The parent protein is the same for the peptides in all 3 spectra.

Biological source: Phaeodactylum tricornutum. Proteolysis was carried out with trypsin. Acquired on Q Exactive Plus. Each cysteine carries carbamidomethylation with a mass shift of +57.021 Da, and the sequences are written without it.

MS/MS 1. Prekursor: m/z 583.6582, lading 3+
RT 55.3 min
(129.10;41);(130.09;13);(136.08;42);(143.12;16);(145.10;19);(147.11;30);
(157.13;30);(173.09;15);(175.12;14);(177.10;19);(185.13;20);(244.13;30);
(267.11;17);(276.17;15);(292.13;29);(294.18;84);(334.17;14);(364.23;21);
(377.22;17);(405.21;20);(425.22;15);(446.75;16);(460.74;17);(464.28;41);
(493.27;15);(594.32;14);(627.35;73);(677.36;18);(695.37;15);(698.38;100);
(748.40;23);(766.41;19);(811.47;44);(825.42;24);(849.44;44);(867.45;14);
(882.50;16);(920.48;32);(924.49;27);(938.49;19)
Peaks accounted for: 147.11 -> y1; 294.18 -> y2; 464.28 -> y4; 627.35 -> y5; 698.38 -> y6; 811.47 -> y7; 882.50 -> y8; 364.23 -> b3; 493.27 -> b4; 594.32 -> b5; 695.37 -> b6; 766.41 -> b7; 867.45 -> b8; 938.49 -> b9; 129.10 -> y1-H2O; 130.09 -> y1-NH3; 276.17 -> y2-H2O; 677.36 -> b6-H2O; 748.40 -> b7-H2O; 849.44 -> b8-H2O; 425.22 -> b8-H2O(2+); 920.48 -> b9-H2O; 460.74 -> b9-H2O(2+); 145.10 -> internal TA-CO; 157.13 -> internal AL-CO; 173.09 -> internal TA; 185.13 -> internal AL; 244.13 -> internal ATA; 267.11 -> internal HE; 292.13 -> internal AYG; 334.17 -> internal YGI; 405.21 -> internal LAYG; 136.08 -> immonium Y
Best candidate: LLHETTATALAYGIFK
Estimated confidence: secure, 99%

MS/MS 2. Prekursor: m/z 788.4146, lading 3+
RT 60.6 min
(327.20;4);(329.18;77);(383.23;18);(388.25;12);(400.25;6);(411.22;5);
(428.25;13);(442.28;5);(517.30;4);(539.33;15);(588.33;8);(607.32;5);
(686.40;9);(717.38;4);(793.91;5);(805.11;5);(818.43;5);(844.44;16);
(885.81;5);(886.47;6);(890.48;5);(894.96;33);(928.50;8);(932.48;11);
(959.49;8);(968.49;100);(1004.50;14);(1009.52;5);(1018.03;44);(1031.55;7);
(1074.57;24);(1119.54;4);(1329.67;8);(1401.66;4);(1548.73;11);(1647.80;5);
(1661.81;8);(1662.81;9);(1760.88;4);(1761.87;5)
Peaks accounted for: 388.25 -> y3; 517.30 -> y4; 588.33 -> y5; 717.38 -> y6; 818.43 -> y7; 1004.50 -> y8; 1329.67 -> y11; 793.91 -> y13(2+); 844.44 -> y14(2+); 894.96 -> y15(2+); 968.49 -> y16(2+); 1018.03 -> y17(2+); 1074.57 -> y18(2+); 329.18 -> b3; 428.25 -> b4; 959.49 -> y16-H2O(2+); 1009.52 -> y17-NH3(2+); 411.22 -> b4-NH3; 400.25 -> a4; 327.20 -> internal NLV
Best candidate: TNLVFTTTRPLDWTEAEIQK
Estimated confidence: secure, 99%

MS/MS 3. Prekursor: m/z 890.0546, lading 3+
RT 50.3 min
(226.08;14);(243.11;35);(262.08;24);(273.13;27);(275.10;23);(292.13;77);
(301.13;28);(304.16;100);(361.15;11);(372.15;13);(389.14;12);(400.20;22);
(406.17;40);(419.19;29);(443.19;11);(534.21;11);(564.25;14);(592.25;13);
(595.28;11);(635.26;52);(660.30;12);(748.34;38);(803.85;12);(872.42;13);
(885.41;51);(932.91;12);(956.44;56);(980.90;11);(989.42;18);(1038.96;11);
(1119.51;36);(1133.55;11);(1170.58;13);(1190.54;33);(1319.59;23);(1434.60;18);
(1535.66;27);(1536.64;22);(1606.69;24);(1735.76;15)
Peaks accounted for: 304.16 -> y2; 419.19 -> y3; 534.21 -> y4; 635.26 -> y5; 748.34 -> y6; 885.41 -> y7; 956.44 -> y8; 1119.51 -> y9; 1190.54 -> y10; 1319.59 -> y11; 660.30 -> y11(2+); 1434.60 -> y12; 1535.66 -> y13; 1606.69 -> y14; 803.85 -> y14(2+); 1735.76 -> y15; 989.42 -> y17(2+); 1038.96 -> y18(2+); 292.13 -> b2; 406.17 -> b3; 592.25 -> b4; 980.90 -> y17-NH3(2+); 275.10 -> b2-NH3; 389.14 -> b3-NH3; 564.25 -> a4; 243.11 -> internal QN; 273.13 -> internal NW-CO; 301.13 -> internal NW; 372.15 -> internal NQE; 400.20 -> internal NWV
Best candidate: YQNWVNQEATDEAYAHITDDER
Estimated confidence: secure, 99%

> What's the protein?
Heat shock protein Hsp70 (HSP70F, B7GE61).

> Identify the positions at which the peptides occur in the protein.
LLHETTATALAYGIFK (189-204), TNLVFTTTRPLDWTEAEIQK (583-602), YQNWVNQEATDEAYAHITDDER (717-738).

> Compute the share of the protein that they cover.
58 out of 841 residues (7%).